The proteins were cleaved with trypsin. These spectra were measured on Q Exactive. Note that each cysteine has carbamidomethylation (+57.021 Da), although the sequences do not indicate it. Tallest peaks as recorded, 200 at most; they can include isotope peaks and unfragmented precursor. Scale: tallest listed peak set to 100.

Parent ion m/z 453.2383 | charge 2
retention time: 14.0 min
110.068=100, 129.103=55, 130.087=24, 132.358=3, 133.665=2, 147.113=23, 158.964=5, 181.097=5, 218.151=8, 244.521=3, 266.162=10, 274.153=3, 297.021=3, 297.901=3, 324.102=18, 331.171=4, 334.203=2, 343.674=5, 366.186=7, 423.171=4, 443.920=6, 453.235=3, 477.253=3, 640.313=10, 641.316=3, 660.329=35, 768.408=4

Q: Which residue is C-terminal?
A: Lysine, i.e. K.

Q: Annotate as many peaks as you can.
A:
147.113,y1
218.151,y2
477.253,y4
640.313,y5
768.408,y6
266.162,b2
129.103,y1-H2O
130.087,y1-NH3
453.235,parent²⁺
423.171,internal-YCV
641.316,y5 13C

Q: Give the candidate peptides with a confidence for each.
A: HKYCVAK
Assignment confidence: 99%
Alternatives: nothing close

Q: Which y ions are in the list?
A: y1, y2, y4, y5 and y6.

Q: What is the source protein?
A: Helix-turn-helix domain-containing protein (FUT82_01315, A0AAE6IRB6, Treponema phagedenis), residues 213 to 219; number of other genes with the same peptide: 1.